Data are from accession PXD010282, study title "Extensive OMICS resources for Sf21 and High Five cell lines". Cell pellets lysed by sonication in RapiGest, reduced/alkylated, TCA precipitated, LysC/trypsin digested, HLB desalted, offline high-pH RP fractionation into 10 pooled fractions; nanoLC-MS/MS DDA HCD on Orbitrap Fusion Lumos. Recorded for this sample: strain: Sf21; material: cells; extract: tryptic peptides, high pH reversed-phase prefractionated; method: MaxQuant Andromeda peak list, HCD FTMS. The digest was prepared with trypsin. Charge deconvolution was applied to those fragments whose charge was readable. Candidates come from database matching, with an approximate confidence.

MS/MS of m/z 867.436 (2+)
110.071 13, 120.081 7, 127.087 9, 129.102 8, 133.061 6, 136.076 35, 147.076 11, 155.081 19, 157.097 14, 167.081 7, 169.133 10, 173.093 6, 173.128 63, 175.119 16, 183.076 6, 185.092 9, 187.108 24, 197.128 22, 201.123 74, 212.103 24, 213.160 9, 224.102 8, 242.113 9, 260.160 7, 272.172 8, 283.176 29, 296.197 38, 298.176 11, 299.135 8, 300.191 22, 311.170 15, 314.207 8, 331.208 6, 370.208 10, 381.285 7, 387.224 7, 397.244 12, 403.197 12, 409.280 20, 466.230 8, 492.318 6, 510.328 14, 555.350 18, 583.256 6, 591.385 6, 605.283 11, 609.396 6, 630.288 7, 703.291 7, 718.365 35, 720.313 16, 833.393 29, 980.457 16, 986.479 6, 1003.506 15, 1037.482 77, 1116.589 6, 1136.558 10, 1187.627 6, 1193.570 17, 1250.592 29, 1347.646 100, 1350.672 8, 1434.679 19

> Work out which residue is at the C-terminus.
That is arginine (R).

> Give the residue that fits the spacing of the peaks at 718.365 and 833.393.
The gap equals 115.028 and corresponds to aspartate (D), which has a residue mass of 115.027.

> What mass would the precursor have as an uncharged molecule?
Using (m/z − 1.00728) × 2, the mass is 1732.857 Da.

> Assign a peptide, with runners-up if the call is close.
SIVSPGGVGFDINC(+57.02)GVR
ID confidence: very high, 99%

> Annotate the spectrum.
ion	m/z
immonium F	120.081
internal PG-CO	127.087
internal GV-CO	129.102
internal PG	155.081
internal GV	157.097
internal SP-H2O	167.081
a2+	173.128
y1+	175.119
internal SP	185.092
internal VS	187.108
b2+	201.123
internal PGG	212.103
internal IV	213.160
internal SPG-H2O	224.102
internal SPG	242.113
internal SPGG	299.135
b3+	300.191
internal PGGV	311.170
y3+	331.208
b4+	387.224
internal IVSP	397.244
y5+	605.283
y6+	718.365
y7+	833.393
y8+	980.457
y9+	1037.482
y10+	1136.558
y11+	1193.570
y12+	1250.592
y13+	1347.646
y14+	1434.679

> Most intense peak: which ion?
m/z 1347.646 = y13+; the last 13 residues (PGGVGFDINCGVR), charge 1+.

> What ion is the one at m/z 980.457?
That peak, m/z 980.457, is y8+: the last 8 residues (FDINCGVR), charge 1+.

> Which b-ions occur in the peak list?
b2, b3 and b4.

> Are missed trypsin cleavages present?
Missed cleavages: none.